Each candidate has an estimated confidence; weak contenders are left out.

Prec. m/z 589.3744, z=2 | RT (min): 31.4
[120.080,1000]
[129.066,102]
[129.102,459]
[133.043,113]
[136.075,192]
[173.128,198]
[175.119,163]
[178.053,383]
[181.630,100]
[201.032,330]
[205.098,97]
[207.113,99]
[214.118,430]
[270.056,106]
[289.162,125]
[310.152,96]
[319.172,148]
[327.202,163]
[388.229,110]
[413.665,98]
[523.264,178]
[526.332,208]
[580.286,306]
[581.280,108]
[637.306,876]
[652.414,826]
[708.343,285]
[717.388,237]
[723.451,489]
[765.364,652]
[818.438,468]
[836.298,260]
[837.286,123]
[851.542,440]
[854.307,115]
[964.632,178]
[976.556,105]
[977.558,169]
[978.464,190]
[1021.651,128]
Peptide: (+57.02)-VGLKAPGIIPR
Match confidence: leaning, 80%
Marked peaks: 129.102 = a1 | 175.119 = y1 | 214.118 = b2 | 327.202 = b3 | 526.332 = b5 | 652.414 = y6 | 723.451 = y7 | 851.542 = y8 | 964.632 = y9 | 1021.651 = y10

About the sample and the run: The analysed material came from Mus musculus. Sample details: material: keratinocytes; genotype: Cre-inducible TurboID-MAP3K1 transgenic. The proteins had been digested by trypsin. Fragmentation: HCD; instrument: Orbitrap Eclipse.